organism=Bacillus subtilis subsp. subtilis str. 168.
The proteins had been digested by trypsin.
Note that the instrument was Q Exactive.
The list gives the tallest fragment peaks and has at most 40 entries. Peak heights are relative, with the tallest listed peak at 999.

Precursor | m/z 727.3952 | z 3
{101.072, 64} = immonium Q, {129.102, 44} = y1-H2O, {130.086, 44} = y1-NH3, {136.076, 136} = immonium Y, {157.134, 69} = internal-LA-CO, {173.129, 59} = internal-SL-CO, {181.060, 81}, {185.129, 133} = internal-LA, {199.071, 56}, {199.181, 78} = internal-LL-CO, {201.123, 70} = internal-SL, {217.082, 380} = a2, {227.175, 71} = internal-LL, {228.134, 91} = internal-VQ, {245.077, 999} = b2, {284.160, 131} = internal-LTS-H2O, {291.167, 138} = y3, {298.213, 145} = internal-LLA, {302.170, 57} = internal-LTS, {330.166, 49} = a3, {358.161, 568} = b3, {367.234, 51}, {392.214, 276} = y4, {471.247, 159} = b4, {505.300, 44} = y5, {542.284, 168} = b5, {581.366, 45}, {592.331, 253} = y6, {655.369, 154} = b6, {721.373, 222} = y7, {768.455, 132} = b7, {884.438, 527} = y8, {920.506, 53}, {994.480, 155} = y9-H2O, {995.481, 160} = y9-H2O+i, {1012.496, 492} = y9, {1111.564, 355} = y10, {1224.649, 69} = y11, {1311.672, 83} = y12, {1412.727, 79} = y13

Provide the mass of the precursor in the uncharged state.
2179.164 Da, which is the difference m/z − 1.00728 multiplied by 3.

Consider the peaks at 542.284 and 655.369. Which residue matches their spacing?
The distance between the peaks is 113.085, which fits the residue mass of leucine or isoleucine (L/I), 113.084.

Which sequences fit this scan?
DELLALLTSLVQYESITGSK
Estimated probability: 99%